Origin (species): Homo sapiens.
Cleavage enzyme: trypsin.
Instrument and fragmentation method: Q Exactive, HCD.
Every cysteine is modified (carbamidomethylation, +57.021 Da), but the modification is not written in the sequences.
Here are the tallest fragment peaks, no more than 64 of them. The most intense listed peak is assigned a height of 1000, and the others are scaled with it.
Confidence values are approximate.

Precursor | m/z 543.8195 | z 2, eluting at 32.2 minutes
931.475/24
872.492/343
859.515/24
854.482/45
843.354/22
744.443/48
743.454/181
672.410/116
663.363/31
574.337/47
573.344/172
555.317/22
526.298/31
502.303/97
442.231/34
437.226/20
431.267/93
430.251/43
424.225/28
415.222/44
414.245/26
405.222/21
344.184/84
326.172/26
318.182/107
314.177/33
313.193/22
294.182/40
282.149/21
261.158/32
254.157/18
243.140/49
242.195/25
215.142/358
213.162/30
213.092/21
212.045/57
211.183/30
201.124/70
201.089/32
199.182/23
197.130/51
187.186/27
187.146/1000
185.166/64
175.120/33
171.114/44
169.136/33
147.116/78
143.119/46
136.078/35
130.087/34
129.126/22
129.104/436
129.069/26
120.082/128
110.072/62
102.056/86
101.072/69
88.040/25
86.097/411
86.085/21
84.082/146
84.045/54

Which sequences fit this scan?
TLEAVAALGNK (prob. 99%)

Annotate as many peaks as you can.
imm. E-H2O 84.045, imm. K-NH3 84.082, imm. L/I 86.097, imm. E 102.056, y1-H2O 129.104, y1-NH3 130.087, internal AV-CO 143.119, y1 147.116, internal AV 171.114, a2 187.146, b2-H2O 197.130, internal EA 201.089, b2 215.142, y5-NH3^2 243.140, y2 261.158, internal AVAA 313.193, internal LEA 314.177, y3 318.182, b3-H2O 326.172, b3 344.184, y4-NH3 414.245, b4 415.222, y4 431.267, y5 502.303, y6 573.344, y7 672.410, y8 743.454, y9-H2O 854.482, y9 872.492

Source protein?
Interleukin enhancer-binding factor 2 (ILF2, Q12905), residues 131 to 141.

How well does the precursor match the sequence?
A theoretical m/z of 543.8113 puts the error at +15.1 ppm.

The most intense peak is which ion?
m/z 187.146 corresponds to a2, i.e. the first 2 residues (TL), charge 1+, minus CO.

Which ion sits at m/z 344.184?
At m/z 344.184: b3, corresponding to the first 3 residues (TLE), charge 1+.